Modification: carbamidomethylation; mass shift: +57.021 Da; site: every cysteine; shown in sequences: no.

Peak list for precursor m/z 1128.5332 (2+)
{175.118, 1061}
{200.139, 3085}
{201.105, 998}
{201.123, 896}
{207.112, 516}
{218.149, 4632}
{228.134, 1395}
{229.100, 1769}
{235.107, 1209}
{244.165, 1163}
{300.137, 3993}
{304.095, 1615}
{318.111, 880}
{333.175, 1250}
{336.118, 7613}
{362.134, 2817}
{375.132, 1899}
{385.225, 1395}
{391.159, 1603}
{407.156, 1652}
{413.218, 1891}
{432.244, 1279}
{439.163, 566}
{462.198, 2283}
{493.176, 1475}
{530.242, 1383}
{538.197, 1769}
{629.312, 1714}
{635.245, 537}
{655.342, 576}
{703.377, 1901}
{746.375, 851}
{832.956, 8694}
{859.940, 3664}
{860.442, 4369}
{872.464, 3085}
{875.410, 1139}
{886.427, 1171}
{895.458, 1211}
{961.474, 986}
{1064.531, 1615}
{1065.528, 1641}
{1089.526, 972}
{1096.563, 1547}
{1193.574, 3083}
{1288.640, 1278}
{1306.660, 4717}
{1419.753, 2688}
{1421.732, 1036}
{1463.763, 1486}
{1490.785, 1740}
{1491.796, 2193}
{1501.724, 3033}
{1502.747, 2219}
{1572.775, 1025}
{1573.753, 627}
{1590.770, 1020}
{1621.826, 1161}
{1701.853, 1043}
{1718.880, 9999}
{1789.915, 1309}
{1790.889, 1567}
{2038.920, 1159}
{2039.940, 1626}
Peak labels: 200.139 = y_2-H2O | 201.105 = int(PM-CO) | 201.123 = y_2-NH3 | 218.149 = y_2 | 229.100 = int(PM) | 300.137 = int(MAP) | 304.095 = int(GDM) | 318.111 = b_3-H2O | 333.175 = y_3 | 336.118 = b_3 | 375.132 = int(GDMA) | 413.218 = int(PMAI) | 432.244 = y_4 | 530.242 = y_5-NH3 | 538.197 = b_5 | 635.245 = b_6 | 655.342 = int(PMAIIE) | 703.377 = y_6 | 859.940 = y_15++ | 860.442 = y_15++ M+1 | 895.458 = y_16++ | 1064.531 = y_9 | 1065.528 = y_9 M+1 | 1193.574 = y_10 | 1288.640 = y_11-H2O | 1306.660 = y_11 | 1419.753 = y_12 | 1490.785 = y_13 | 1491.796 = y_13 M+1 | 1621.826 = y_14 | 1701.853 = y_15-NH3 | 1718.880 = y_15 | 1789.915 = y_16 | 2038.920 = b_18 | 2039.940 = b_18 M+1
First choice: YGDMAPMAIIEFVDRDVDAK - 99%
Modifications: none | Theoretical neutral mass: 2255.0602 Da | Precursor mass error: -3.7 ppm | Bonds covered: 13 of 19 | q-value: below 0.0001 | Source protein: Large ribosomal subunit protein bL17 (rplQ, Q5LW31) | Location: 104-123 | Order not shown by the fragments: Y1-D3, F12-D14, R15-D16, A19-K20

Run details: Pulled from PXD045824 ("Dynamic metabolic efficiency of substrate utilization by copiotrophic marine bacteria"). The study's record names Alteromonas macleodii and Ruegeria pomeroyi DSS-3. Sample conditions: strain: DSS-3; material: cells; medium: glucose + acetate. Proteolysis was carried out with trypsin. Tandem mass spectra were obtained on Orbitrap Fusion.